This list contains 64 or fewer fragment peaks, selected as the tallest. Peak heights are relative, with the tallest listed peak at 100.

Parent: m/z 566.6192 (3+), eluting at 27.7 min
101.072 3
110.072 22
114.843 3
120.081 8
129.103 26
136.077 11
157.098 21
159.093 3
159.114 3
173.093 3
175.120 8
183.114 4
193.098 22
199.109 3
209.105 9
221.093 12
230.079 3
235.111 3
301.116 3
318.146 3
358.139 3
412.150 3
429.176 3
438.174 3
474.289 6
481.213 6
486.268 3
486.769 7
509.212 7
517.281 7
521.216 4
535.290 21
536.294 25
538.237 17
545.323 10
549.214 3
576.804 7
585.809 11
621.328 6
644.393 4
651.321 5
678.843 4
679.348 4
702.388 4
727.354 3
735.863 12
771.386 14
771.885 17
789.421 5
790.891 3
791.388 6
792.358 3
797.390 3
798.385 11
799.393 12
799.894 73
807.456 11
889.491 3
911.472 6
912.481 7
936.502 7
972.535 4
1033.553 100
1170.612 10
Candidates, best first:
  VGANDAHPEYVAWLR: firm, 99%
Modifications: none
Mass error: +2.1 ppm
Intensity explained: 65%
Backbone bonds with an ion: 13 of 14
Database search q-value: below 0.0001
From protein: M18 family aminopeptidase (C3Y92_06885, A0A4P6HJE5)
Position in protein: 393-407
Measured neutral mass: 1696.836 Da
Order not shown by the fragments: W13-L14
Peak labels: immonium H = 110.072, a2 = 129.103, immonium Y = 136.077, b2 = 157.098, immonium W = 159.093, y1 = 175.120, internal AH = 209.105, internal ND = 230.079, internal AND = 301.116, internal GAND = 358.139, internal NDAH = 438.174, y3 = 474.289, y8++ = 517.281, y4 = 545.323, y9-H2O++ = 576.804, y9++ = 585.809, y10++ = 621.328, y5 = 644.393, y11++ = 678.843, y11++ isotope = 679.348, y12-NH3++ = 727.354, y12++ = 735.863, y13++ = 771.386, y13++ isotope = 771.885, y14-H2O++ = 790.891, y14-NH3++ = 791.388, y14++ = 799.894, y6 = 807.456, y7 = 936.502, y8 = 1033.553, y9 = 1170.612

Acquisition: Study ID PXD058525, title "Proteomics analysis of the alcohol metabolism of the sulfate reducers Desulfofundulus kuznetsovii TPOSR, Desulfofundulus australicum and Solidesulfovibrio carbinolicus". Sample details: material: cells; genotype: wild type; treatment: electron donor: ethanol; dose: 20 mM; medium: sulfate basal medium with cobalt and vitamin B12; time: mid-exponential phase. Digestion protease: trypsin. For these measurements the instrument was Orbitrap Exploris 480 and fragmentation was done by HCD.